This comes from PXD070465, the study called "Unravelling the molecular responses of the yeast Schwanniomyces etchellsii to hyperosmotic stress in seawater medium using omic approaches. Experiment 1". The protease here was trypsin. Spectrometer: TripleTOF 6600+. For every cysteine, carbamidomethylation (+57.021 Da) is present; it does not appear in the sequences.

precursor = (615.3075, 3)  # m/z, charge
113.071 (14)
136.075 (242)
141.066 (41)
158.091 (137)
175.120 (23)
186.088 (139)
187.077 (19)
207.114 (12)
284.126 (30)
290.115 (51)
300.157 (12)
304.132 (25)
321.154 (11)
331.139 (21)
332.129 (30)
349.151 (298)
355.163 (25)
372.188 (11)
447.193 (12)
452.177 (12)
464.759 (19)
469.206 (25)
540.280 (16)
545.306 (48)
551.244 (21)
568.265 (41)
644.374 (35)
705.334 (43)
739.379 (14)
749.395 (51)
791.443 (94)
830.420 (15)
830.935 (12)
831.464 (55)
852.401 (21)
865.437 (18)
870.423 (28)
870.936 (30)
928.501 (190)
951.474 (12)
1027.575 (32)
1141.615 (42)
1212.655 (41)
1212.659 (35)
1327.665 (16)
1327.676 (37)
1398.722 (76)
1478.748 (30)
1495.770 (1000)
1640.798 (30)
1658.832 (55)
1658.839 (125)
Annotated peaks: imm Y = 136.075; a2 = 158.091; y1 = 175.120; b2 = 186.088; internal-PAD = 284.126; a3 = 321.154; b3-H2O = 331.139; b3-NH3 = 332.129; b3 = 349.151; internal-PADA = 355.163; y7^2+ = 464.759; internal-PADAN = 469.206; y4 = 545.306; y5 = 644.374; b13-H2O^2+ = 705.334; y13-H2O^2+ = 739.379; y6 = 791.443; y15^2+ = 865.437; y7 = 928.501; y8 = 1027.575; y9 = 1141.615; y10 = 1212.655; y11 = 1327.676; y12 = 1398.722; y13-NH3 = 1478.748; y13 = 1495.770; y14 = 1658.832
Peptide: NAYPADANVHFVQIER
Confidence in the match: 0.99
Runners-up: n/a
Theoretical neutral mass: 1842.9013 Da | Share of listed intensity explained: 79% | Bonds covered: 13 of 15 | Neutral mass: 1842.901 Da